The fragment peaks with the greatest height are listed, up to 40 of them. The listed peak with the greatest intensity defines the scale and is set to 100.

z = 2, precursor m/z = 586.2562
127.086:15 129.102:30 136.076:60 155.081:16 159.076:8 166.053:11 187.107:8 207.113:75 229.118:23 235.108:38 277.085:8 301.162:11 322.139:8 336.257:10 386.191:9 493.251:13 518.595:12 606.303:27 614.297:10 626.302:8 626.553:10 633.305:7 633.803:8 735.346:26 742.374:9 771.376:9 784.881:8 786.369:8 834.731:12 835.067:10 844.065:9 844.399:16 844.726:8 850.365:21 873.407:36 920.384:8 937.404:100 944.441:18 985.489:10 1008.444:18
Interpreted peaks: 136.076 immonium Y, 159.076 AS internal, 166.053 y1, 207.113 a2, 235.108 b2, 277.085 y2-NH3, 322.139 b3, 606.303 y5, 735.346 y6, 786.369 y7-CH4SO, 850.365 y7, 873.407 y8-CH4SO, 920.384 y8-NH3, 937.404 y8, 944.441 y9-CH4SO, 1008.444 y9
Match: YASDEGRVQM[Oxidation]
Match probability: 99%
Modifications: oxidation on M10 | Molecular formula: C47H74N14O19S | Monoisotopic mass: 1170.4975 Da | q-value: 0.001 | Precursor neutral mass: 1170.498 Da | Residues the ladder does not order: G6-Q9

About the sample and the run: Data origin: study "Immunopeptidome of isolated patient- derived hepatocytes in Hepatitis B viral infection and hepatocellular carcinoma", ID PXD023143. Sampled organism(s): Homo sapiens. Experimental condition: extract: HLA-I bound peptides (immunoprecipitation). Keep in mind that nobody digested this sample with a protease before measuring it. The instrument was Orbitrap Fusion Lumos, and the fragmentation method was HCD.